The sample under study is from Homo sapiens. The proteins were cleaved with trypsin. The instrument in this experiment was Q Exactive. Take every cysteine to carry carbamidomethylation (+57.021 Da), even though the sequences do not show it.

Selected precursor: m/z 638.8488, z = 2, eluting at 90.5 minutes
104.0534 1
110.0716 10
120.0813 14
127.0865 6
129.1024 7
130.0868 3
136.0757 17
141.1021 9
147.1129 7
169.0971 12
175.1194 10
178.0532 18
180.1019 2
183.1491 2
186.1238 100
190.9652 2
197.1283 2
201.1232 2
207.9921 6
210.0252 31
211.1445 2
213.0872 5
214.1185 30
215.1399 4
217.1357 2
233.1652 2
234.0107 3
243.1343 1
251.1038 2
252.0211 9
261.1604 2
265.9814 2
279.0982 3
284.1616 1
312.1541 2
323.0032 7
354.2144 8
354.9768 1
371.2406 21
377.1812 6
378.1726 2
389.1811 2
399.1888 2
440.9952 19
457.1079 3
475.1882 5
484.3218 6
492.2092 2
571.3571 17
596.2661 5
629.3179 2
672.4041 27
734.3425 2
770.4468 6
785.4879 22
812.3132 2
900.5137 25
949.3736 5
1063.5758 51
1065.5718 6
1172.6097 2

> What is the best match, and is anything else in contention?
NVYDLTSIPVR, near certain

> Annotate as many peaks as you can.
immonium Y: 136.08
y1: 175.12
internal-IP-28: 183.15
a2: 186.12
internal-PV: 197.13
internal-SI: 201.12
internal-IP: 211.14
b2: 214.12
internal-LT: 215.14
internal-YD-28: 251.10
internal-YD: 279.10
y3-17: 354.21
y3: 371.24
b3: 377.18
y4: 484.32
b4: 492.21
y5: 571.36
y6: 672.40
y7: 785.49
y8: 900.51
y9: 1063.58

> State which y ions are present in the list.
y1, y3, y4, y5, y6, y7, y8 and y9.

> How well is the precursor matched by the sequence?
The deviation from the calculated m/z of 638.8484 is +0.6 ppm.

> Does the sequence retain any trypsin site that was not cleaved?
No missed cleavages.